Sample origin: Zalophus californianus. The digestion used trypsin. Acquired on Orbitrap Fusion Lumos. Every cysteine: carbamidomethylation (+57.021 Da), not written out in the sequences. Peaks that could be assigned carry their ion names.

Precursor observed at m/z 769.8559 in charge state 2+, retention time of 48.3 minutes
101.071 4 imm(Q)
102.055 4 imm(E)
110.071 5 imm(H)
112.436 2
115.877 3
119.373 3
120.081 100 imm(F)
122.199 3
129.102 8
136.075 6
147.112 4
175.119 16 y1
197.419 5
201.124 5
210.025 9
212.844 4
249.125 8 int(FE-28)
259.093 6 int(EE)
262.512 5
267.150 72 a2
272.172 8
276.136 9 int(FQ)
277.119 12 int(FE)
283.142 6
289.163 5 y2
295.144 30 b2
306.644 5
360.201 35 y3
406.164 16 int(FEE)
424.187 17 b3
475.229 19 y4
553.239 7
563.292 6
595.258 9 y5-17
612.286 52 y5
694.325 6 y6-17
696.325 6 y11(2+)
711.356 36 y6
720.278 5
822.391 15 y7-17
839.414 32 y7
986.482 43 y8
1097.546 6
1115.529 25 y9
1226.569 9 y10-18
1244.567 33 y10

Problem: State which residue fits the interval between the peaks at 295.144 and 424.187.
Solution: The spacing of 129.043 matches glutamate (E), whose residue mass is 129.043.

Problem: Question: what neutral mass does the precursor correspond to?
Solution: 1537.697 Da = 2 × (m/z − 1.00728).

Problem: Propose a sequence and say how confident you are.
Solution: FFEEFQVHDANR, 99%